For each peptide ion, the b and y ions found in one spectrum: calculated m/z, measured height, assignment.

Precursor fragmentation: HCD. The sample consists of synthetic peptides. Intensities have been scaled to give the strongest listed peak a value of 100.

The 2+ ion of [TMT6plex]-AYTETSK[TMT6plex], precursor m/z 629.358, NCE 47
301.207	100	b1
376.276	39	y1
463.308	25	y2
464.271	35	b2
564.355	21	y3
565.318	21	b3
693.398	7	y4
694.361	27	b4
794.446	12	y5
795.409	11	b5
957.509	6	y6

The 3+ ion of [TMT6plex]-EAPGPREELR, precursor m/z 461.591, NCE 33
175.119	46	y1
288.203	36	y2
359.213	21	b1
400.225	3	y6++
417.246	7	y3
419.243	9	b6++
430.250	82	b2
477.262	12	y8++
483.764	8	b7++
512.780	53	y9++
546.288	20	y4
548.285	100	b8++
584.324	53	b4
604.827	34	b9++

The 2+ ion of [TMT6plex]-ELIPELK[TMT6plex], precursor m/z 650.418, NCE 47
359.213	100	b1
376.276	21	y1
471.315	5	y6++
472.297	58	b2
489.360	13	y2
585.381	11	b3
618.402	4	y3
715.455	20	y4
811.476	1	b5

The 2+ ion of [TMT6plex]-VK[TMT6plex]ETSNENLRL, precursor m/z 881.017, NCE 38
288.203	26	y2
329.239	51	b1
401.287	15	y3
515.330	55	y4
559.335	18	b6++
623.856	36	b7++
644.373	14	y5
680.877	100	b8++
686.497	22	b2
716.901	18	y10++
737.419	50	b9++
815.470	65	b10++
845.448	18	y7
946.495	43	y8
1075.538	19	y9
1246.704	23	b7
1432.796	21	y10
1473.831	18	b9

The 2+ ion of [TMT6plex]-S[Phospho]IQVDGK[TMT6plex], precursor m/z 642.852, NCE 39
376.276	16	y1
397.169	20	b1
433.297	100	y2
548.324	29	y3
638.311	5	b3
647.393	20	y4
737.380	2	b4
775.451	13	y5
852.407	3	b5
888.535	8	y6

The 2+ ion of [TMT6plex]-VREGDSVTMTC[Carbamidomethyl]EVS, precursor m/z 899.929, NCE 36
106.050	3	y1
205.118	7	y2
329.239	38	b1
485.340	5	b2
486.769	15	b7++
537.293	51	b8++
602.813	31	b9++
614.382	6	b3
653.337	43	b10++
733.352	42	b11++
786.431	49	b5
797.874	100	b12++
847.408	13	b13++
873.463	8	b6
972.531	12	b7
1073.579	9	b8
1204.619	11	b9
1305.667	6	b10

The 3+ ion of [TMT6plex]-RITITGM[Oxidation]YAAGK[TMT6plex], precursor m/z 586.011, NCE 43
193.639	6	b1++
252.671	1	y3++
300.705	9	b3++
357.247	3	b4++
376.276	31	y1
386.271	12	b1
407.771	9	b5++
433.297	89	y2
436.282	52	b6++
499.355	2	b2
504.334	100	y3
509.799	29	b7++
575.371	63	y4
591.331	9	b8++
600.403	6	b3
626.850	2	b9++
713.487	3	b4
738.435	15	y5
814.535	2	b5
871.556	21	b6
1018.592	5	b7